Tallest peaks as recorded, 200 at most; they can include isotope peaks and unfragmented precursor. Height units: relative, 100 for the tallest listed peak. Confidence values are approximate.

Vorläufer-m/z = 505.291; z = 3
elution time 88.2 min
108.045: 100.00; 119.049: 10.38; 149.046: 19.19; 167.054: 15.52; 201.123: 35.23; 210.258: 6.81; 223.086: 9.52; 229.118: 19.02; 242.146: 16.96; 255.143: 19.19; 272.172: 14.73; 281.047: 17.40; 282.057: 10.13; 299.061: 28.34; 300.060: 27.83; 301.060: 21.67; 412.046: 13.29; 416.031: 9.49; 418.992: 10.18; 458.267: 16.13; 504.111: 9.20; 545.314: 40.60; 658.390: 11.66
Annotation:
| m/z | ion |
|---|---|
| 201.123 | a2 |
| 229.118 | b2 |
| 255.143 | y2-NH3 |
| 272.172 | y2 |
| 458.267 | y4 |
| 658.390 | y6 |
Proposed peptide: DLLQLATTLSSVPR
Match probability: 90%
Chemical formula: C66H116N18O22
Share of listed intensity explained: 24%
Protein: DNA mismatch repair protein MutS (mutS, Q04I96)
Organism: Streptococcus pneumoniae
Measured neutral mass: 1512.851 Da
Order taken from the database: D1-L2, L3-T8, L9-S10, S11-V12, P13-R14

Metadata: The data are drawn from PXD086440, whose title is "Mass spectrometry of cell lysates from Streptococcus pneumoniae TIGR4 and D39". Organisms in this study: Streptococcus pneumoniae TIGR4 and Streptococcus pneumoniae D39. Sample details: strain: TIGR4; genotype: wild type; material: cell lysate; extract: size-exclusion fractions 4-5, >10 kDa, SDS-PAGE band. Cleavage enzyme: trypsin. Instrument used: Q Exactive HF.